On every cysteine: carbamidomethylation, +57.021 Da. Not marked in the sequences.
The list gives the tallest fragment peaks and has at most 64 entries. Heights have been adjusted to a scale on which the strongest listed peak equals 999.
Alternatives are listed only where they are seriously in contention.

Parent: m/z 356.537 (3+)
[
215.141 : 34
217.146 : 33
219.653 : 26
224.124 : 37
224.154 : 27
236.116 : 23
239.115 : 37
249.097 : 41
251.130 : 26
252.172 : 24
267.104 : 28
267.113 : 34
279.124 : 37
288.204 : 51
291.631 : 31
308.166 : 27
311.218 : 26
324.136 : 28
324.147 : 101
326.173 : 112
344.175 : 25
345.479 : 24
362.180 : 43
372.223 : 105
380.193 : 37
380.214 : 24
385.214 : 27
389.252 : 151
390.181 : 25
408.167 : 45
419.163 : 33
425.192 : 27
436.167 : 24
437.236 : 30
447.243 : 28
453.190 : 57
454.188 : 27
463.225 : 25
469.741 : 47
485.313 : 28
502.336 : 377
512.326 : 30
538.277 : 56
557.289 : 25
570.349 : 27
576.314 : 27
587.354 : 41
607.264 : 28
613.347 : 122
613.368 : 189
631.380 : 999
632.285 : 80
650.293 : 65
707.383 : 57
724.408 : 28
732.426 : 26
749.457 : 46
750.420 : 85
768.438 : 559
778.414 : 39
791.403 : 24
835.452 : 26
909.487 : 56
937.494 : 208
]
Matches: {"LWHELTLR": "99%"}
Formula: C50H78N14O12 | Intensity explained: 60% | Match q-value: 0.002
Marked peaks:
215.141  int(LT)
288.204  y2
324.147  int(WH)
372.223  y3-NH3
380.193  int(HEL)
389.252  y3
453.190  int(WHE)
485.313  y4-NH3
502.336  y4
613.368  y5-H2O
631.380  y5
768.438  y6
937.494  y7-NH3

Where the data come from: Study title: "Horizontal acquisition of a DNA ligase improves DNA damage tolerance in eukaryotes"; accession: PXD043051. In terms of species, the sample is from Adineta vaga. Sample conditions: material: whole animal soluble protein extract. Cleaved with trypsin. Measurements were performed with timsTOF Pro as the instrument.